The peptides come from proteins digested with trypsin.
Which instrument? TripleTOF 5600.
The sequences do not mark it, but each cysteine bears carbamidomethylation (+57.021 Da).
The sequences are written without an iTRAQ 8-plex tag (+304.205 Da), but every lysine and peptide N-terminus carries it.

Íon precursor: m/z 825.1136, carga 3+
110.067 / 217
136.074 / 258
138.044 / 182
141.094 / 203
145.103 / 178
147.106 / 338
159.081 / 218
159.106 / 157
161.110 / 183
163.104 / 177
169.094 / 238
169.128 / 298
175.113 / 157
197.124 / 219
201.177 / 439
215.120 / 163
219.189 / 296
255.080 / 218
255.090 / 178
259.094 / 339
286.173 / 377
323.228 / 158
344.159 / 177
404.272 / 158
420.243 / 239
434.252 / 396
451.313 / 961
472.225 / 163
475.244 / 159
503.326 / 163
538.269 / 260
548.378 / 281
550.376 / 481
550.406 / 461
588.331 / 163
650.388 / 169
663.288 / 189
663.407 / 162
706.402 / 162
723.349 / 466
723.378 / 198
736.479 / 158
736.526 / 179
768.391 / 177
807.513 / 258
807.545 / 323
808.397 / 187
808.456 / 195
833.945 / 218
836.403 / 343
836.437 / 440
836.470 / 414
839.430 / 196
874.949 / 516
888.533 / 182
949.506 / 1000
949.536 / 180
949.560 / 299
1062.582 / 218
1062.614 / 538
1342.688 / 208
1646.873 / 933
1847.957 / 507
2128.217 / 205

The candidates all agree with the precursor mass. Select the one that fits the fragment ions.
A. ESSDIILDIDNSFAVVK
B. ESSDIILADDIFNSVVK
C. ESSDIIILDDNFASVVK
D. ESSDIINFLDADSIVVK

Answer C: ESSDIIILDDNFASVVK. Ion types: b and y; matched: 8 for A, 9 for B, 11 for C and 6 for D.

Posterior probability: 0.99
Assignments: 286.173 = SVV internal, 404.272 = y(5)^2, 434.252 = b(1), 451.313 = y(1), 550.376 = y(2), 706.402 = y(10)^2, 723.349 = b(4), 736.479 = y(4), 807.513 = y(5), 836.437 = b(5), 949.506 = b(6), 1062.614 = b(7)